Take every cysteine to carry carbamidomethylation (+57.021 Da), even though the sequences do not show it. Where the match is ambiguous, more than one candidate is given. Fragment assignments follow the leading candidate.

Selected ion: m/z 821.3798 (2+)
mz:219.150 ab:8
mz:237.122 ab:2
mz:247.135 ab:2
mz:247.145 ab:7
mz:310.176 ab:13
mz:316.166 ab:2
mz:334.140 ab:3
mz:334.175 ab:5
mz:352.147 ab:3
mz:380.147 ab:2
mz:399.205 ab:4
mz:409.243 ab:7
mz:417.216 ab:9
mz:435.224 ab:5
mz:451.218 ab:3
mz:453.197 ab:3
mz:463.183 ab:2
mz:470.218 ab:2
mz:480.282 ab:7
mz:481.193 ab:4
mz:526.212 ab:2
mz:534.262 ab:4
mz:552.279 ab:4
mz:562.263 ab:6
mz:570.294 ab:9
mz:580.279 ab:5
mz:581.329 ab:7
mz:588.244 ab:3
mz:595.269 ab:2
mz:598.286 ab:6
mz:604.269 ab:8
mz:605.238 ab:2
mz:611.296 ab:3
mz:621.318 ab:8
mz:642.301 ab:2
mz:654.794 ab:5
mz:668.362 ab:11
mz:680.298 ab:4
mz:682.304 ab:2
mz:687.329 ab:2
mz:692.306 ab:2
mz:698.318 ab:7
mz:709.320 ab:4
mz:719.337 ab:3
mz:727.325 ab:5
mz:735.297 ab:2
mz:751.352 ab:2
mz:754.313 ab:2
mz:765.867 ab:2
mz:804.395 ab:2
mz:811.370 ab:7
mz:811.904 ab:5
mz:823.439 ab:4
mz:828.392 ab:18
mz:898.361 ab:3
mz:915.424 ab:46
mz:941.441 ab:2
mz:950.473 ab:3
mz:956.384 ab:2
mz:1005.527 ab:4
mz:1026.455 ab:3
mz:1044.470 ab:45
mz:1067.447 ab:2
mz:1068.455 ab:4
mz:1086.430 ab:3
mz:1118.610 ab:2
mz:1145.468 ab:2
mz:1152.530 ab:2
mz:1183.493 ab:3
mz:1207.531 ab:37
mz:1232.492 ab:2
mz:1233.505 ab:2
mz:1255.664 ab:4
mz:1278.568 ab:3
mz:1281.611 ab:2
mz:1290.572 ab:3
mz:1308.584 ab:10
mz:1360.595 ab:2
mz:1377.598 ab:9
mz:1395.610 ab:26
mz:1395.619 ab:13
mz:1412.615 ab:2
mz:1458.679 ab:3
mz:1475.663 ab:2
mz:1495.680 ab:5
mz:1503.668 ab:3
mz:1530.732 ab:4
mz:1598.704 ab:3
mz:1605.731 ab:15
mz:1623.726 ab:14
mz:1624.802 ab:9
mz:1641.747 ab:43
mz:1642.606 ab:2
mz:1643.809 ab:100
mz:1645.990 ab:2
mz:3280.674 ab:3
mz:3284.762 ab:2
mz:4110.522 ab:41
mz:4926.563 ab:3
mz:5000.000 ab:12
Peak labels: 310.176 (y2+), 409.243 (y3+), 480.282 (y4+), 581.329 (y5+), 668.362 (y6+), 828.392 (y7+), 915.424 (y8+), 1044.470 (y9+), 1207.531 (y10+), 604.269 (y10++), 1308.584 (y11+), 654.794 (y11++), 1395.610 (y12+), 247.145 (b2+), 334.175 (b3+), 435.224 (b4+), 598.286 (b5+), 727.325 (b6+), 1233.505 (b11+), 811.370 (y7-NH3+), 1026.455 (y9-H2O+), 595.269 (y10-H2O++), 1290.572 (y11-H2O+), 1377.598 (y12-H2O+), 316.166 (b3-H2O+), 417.216 (b4-H2O+), 580.279 (b5-H2O+), 709.320 (b6-H2O+), 956.384 (b8-H2O+), 219.150 (a2+), 570.294 (a5+), 1641.747 (p+), 380.147 (internal YES), 451.218 (internal VSTY), 481.193 (internal STYE)
Putative IDs: {"FVSTYESCSTAVYK": "99%"}
Elemental formula: C73H108N16O25S
Error: +3.5 ppm
Cleavages seen: 11 of 13
Measured neutral mass: 1640.745 Da

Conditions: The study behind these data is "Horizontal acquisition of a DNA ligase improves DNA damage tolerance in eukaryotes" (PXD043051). The specimen is from Adineta vaga. Sample details: material: whole animal soluble protein extract. The digestion used trypsin. Spectrometer: timsTOF Pro.